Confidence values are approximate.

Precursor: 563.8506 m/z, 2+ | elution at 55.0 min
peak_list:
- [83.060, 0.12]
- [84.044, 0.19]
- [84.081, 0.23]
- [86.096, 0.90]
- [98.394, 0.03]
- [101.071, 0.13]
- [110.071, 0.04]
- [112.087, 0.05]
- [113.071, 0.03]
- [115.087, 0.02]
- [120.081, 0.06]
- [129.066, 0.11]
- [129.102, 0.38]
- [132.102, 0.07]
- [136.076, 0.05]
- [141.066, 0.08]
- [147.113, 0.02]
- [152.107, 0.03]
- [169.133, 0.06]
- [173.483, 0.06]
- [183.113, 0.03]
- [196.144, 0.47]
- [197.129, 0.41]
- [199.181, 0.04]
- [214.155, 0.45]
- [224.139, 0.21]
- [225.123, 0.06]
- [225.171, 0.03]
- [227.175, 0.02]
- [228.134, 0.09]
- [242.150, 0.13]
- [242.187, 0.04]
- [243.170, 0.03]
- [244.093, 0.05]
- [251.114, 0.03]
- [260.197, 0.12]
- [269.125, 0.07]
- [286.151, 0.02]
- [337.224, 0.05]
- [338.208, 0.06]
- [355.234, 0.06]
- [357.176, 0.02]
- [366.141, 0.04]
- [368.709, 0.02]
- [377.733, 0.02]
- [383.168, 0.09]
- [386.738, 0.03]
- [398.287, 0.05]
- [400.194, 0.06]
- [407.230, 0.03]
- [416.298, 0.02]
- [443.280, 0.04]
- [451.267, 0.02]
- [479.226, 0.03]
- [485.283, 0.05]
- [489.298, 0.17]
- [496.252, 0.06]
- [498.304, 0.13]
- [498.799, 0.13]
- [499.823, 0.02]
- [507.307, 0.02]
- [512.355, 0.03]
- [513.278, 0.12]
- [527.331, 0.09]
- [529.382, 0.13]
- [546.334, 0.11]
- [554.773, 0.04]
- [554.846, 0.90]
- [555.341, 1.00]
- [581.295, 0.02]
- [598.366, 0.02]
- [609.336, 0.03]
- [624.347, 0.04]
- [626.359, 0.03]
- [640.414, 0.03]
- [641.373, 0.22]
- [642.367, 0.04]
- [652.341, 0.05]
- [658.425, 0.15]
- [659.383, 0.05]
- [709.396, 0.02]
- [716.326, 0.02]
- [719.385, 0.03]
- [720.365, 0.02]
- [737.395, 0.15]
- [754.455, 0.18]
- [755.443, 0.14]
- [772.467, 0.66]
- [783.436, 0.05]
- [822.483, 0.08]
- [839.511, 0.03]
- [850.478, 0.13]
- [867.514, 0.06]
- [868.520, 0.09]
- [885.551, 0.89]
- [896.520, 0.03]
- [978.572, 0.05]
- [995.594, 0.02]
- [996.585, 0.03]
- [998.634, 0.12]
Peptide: QLLNERIKL
Reliability: almost certain
Alternative assignments: none found
Molecular formula: C50H91N15O14
Calculated monoisotopic mass: 1125.6870 Da
Precursor mass error: -0.3 ppm
Explained intensity: 70%
Cleavages seen: 7 of 8
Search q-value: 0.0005
Measured neutral mass: 1125.687 Da
Residues the ladder does not order: R6-I7
Annotated peaks:
132.102,y(1)
260.197,y(2)
529.382,y(4)
658.425,y(5)
772.467,y(6)
386.738,y(6)^2+
885.551,y(7)
443.280,y(7)^2+
998.634,y(8)
499.823,y(8)^2+
242.150,b(2)
355.234,b(3)
995.594,b(8)
498.304,b(8)^2+
242.187,y(2)-18
243.170,y(2)-17
512.355,y(4)-17
640.414,y(5)-18
754.455,y(6)-18
755.443,y(6)-17
377.733,y(6)-18^2+
868.520,y(7)-17
224.139,b(2)-18
225.123,b(2)-17
337.224,b(3)-18
338.208,b(3)-17
451.267,b(4)-18
581.295,b(5)-17
737.395,b(6)-17
368.709,b(6)-18^2+
850.478,b(7)-17
978.572,b(8)-17
489.298,b(8)-18^2+
101.071,a(1)
214.155,a(2)
554.846,precursor-18^2+
555.341,precursor-17^2+
199.181,int(LL-28)
227.175,int(LL)
228.134,int(LN)
244.093,int(NE)
286.151,int(ER)
357.176,int(LNE)
398.287,int(RIK)
400.194,int(NER)
513.278,int(LNER)
527.331,int(ERIK)
84.044,E-18 immonium
84.081,K-17 immonium
86.096,L/I immonium
112.087,R-17 immonium

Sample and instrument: Derived from Homo sapiens. Experimental condition: run type: fraction series; strain: SK-N-MC expressing HLA-A*02:01; material: cells; health: Ewing sarcoma; treatment: interferon gamma; dose: 100 IU/mL; time: 24 h; extract: HLA class I peptides (bb7.2 immunoprecipitation); fraction: 2. Proteolytic digestion was not part of the sample preparation. The instrument was Orbitrap Fusion, and the fragmentation method was HCD.